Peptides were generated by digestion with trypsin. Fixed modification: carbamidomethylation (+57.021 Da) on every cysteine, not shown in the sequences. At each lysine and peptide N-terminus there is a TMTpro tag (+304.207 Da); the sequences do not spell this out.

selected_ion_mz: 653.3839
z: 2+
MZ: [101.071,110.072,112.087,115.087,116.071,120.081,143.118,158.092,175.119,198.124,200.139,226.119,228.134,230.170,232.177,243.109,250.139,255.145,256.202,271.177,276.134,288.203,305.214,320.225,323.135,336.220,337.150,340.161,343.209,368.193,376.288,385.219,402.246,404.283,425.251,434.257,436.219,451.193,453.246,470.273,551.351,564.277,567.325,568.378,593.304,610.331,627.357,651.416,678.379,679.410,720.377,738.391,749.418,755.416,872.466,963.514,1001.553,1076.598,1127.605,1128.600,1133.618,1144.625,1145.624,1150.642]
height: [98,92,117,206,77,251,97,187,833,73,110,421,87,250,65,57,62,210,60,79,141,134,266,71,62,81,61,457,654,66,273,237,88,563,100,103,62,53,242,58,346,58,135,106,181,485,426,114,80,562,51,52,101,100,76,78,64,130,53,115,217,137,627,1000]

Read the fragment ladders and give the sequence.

A precursor at m/z 653.3839 with charge 2+ means a neutral mass of 1304.753 Da.

Beginning at water plus a proton (19.018), read the y ions from the C-terminus:
y1 175.119: +156.101 = R
y2 288.203: +113.084 = L/I
y3 402.246: +114.043 = N
y5 627.357: +225.111 = possibly P + Q (order not shown)
y6 755.416: +128.059 = Q
Spacing between the final y ion and MH+: 550.34 = possibly F + V, after taking off the terminal +304.21 (order not shown)

b series, N-terminal end first, starting from the mass of a proton (1.007):
b1 404.283: +403.276 = V with the terminal +304.21
b2 551.351: +147.068 = F
b3 679.410: +128.059 = Q

What the steps support is VFQ(225.111 Da)NLR; they leave the rest open. Each L may be isoleucine.

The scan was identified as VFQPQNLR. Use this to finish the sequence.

225.111: PQ, 225.111 by calculation
Calculated mass 1304.753 Da; observed 1304.753 Da.

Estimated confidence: 0.99
Peaks accounted for:
  101.071 imm. Q
  112.087 imm. R-17
  120.081 imm. F
  158.092 y1-17
  175.119 y1
  271.177 y2-17
  288.203 y2
  305.214 tag ion
  340.161 PQN internal
  376.288 a1
  385.219 y3-17
  402.246 y3
  404.283 b1
  453.246 PQNL internal
  551.351 b2
  610.331 y5-17
  627.357 y5
  651.416 a3
  679.410 b3
  738.391 y6-17
  755.416 y6